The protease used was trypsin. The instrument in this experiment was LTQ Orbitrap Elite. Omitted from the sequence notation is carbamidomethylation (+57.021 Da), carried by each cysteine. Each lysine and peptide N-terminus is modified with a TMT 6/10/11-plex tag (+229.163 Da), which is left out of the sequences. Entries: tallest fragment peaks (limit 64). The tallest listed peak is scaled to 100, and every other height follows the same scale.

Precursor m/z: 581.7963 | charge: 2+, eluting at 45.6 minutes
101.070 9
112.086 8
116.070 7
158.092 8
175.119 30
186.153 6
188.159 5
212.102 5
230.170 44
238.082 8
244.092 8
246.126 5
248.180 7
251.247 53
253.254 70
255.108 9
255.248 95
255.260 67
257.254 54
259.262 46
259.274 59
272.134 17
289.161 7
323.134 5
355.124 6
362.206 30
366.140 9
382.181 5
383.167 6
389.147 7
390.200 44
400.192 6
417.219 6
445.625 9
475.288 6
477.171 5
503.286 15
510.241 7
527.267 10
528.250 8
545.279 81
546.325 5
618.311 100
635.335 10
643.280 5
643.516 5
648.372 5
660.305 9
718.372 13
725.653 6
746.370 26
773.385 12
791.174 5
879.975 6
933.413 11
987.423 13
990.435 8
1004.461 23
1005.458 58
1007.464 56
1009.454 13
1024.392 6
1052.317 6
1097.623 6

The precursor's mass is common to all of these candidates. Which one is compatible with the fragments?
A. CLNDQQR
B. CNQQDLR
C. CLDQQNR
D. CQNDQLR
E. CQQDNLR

Answer: C

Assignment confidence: almost certain
Peak annotations: 175.119 [y1 +R] | 289.161 [y2 +N] | 417.219 [y3 +Q] | 545.279 [y4 +Q] | 660.305 [y5 +D] | 773.385 [y6 +L] | 390.200 [b1 +C] | 503.286 [b2 +L] | 618.311 [b3 +D] | 746.370 [b4 +Q] | 158.092 [y1-NH3] | 272.134 [y2-NH3] | 400.192 [y3-NH3] | 527.267 [y4-H2O] | 528.250 [y4-NH3] | 643.280 [y5-NH3] | 362.206 [a1] | 475.288 [a2] | 718.372 [a4] | 101.070 [immonium Q] | 112.086 [immonium R-NH3] | 230.170 [intact tag]